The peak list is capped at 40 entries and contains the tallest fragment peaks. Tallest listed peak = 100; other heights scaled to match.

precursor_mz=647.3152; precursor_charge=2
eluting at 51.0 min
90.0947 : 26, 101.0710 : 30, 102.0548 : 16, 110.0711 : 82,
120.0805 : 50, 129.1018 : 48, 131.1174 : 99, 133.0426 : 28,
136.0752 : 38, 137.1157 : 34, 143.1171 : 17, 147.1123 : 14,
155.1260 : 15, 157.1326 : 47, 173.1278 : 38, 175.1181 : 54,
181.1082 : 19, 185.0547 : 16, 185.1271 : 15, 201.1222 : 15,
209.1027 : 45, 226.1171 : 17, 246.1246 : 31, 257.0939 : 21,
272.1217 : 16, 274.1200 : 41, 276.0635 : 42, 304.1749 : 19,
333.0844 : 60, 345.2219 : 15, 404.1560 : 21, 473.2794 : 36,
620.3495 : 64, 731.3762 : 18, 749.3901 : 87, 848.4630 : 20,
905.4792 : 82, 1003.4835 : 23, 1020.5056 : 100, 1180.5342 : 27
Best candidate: IC(+57.02)DGVQ(+0.98)FGAGIR
Chance of being right: 0.99
Chemical formula: C55H88N16O18S
Theoretical neutral mass: 1292.6183 Da
Error: -1.9 ppm
Organism: Homo sapiens
Assigned peaks: 120.0805 -> F immonium, 133.0426 -> C(cam) immonium, 175.1181 -> y1, 246.1246 -> a2, 272.1217 -> internal DGV, 274.1200 -> b2, 276.0635 -> internal C(+57.02)D, 333.0844 -> internal C(+57.02)DG, 345.2219 -> y3, 473.2794 -> y5, 620.3495 -> y6, 749.3901 -> y7, 848.4630 -> y8, 905.4792 -> y9, 1003.4835 -> y10-NH3, 1020.5056 -> y10, 1180.5342 -> y11

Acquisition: Taxon: Homo sapiens. Sample conditions: strain: HEK293; material: NOX4 co-immunoprecipitate from cell lysate; treatment: bait: anti-NOX4 antibody; mixed: NOX4 overexpressing versus control HEK293 cells; fraction: gel slice 05. The proteins had been digested by trypsin. The experiment used HCD for fragmentation.